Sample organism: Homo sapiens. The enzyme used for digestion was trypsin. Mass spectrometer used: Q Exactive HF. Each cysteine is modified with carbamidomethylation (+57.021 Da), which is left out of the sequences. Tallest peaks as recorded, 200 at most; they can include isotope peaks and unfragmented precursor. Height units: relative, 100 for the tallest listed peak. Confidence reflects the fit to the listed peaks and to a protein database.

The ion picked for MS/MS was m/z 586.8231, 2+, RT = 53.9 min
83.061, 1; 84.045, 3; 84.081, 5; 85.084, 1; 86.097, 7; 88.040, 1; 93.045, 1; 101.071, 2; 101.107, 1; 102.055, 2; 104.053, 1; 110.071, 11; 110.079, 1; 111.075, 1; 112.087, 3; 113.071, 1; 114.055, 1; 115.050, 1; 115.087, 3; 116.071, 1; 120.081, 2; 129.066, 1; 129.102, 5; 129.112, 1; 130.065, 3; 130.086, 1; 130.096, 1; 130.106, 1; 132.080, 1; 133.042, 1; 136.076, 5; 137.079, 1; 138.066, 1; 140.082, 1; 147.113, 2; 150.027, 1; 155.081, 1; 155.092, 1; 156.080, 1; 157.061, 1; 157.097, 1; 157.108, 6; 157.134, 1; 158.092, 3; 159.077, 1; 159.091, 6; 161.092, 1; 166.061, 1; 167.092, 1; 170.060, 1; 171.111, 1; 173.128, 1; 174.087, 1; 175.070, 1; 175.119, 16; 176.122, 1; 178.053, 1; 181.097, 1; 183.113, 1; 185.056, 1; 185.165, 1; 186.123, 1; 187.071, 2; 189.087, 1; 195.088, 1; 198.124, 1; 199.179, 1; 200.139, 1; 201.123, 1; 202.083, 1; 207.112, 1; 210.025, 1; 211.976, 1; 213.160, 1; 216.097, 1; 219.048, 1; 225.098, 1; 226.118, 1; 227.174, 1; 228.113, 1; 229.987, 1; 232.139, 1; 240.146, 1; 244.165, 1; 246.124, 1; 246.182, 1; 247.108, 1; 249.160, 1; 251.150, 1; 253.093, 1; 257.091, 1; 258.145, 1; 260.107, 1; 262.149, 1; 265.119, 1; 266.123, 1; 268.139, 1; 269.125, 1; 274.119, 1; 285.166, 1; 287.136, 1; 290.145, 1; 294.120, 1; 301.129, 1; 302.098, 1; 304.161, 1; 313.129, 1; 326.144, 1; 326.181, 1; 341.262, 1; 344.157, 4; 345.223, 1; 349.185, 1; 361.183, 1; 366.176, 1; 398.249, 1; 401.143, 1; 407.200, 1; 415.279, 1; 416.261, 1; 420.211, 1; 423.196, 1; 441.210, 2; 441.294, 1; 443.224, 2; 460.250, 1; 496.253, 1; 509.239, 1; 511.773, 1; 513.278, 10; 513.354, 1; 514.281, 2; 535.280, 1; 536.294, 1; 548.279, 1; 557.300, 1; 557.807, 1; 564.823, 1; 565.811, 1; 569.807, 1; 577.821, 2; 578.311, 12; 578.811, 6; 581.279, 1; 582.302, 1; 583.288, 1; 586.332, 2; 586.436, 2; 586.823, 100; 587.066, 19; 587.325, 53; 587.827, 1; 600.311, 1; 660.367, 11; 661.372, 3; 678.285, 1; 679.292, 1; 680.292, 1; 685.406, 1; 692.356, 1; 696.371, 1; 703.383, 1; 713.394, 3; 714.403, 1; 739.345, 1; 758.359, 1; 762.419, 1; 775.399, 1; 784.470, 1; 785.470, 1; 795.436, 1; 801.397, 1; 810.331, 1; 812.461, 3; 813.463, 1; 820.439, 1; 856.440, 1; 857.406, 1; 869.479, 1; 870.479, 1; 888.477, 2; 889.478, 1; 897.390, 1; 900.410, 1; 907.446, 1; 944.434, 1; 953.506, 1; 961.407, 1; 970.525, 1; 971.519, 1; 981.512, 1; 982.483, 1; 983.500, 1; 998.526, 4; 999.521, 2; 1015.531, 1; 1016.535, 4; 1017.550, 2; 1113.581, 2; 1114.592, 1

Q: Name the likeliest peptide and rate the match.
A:
* RQLDSIVGER, probability 0.99

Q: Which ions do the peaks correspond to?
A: imm(E-H2O) 84.045, imm(L/I) 86.097, imm(D) 88.040, imm(Q) 101.071, imm(E) 102.055, imm(R-NH3) 112.087, int(VG-CO) 129.102, a_1 129.112, int(VG) 157.097, y_1-H2O 157.108, y_1-NH3 158.092, int(GE-CO) 159.077, int(SI-CO) 173.128, y_1 175.119, y_1 M+1 176.122, int(SI-H2O) 183.113, int(IV-CO) 185.165, int(GE) 187.071, int(SI) 201.123, int(IV) 213.160, b_2-NH3 268.139, b_2 285.166, y_2-NH3 287.136, y_2 304.161, y_3-NH3 344.157, y_3 361.183, b_3 398.249, y_4-NH3 443.224, y_4 460.250, b_4-NH3 496.253, b_4 513.278, b_4 M+1 514.281, precursor-H2O++ 577.821, precursor-NH3++ 578.311, precursor-NH3++ M+1 578.811, b_5-H2O 582.302, b_5-NH3 583.288, precursor++ 586.823, precursor++ M+1 587.325, precursor++ M+2 587.827, b_5 600.311, y_6 660.367, y_6 M+1 661.372, b_6-NH3 696.371, b_6 713.394, b_6 M+1 714.403, y_7 775.399, a_7 784.470, a_7 M+1 785.470, b_7-NH3 795.436, b_7 812.461, b_7 M+1 813.463, b_8 869.479, b_8 M+1 870.479, y_8 888.477, y_8 M+1 889.478, a_9 970.525, b_9 998.526, b_9 M+1 999.521, y_9 1016.535

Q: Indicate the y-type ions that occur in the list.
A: y1, y2, y3, y4, y6, y7, y8 and y9.

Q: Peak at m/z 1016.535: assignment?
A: m/z 1016.535 is labelled y_9, which refers to the last 9 residues (QLDSIVGER), charge 1+.

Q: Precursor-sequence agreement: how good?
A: The expected m/z is 586.8227, making the error +0.6 ppm.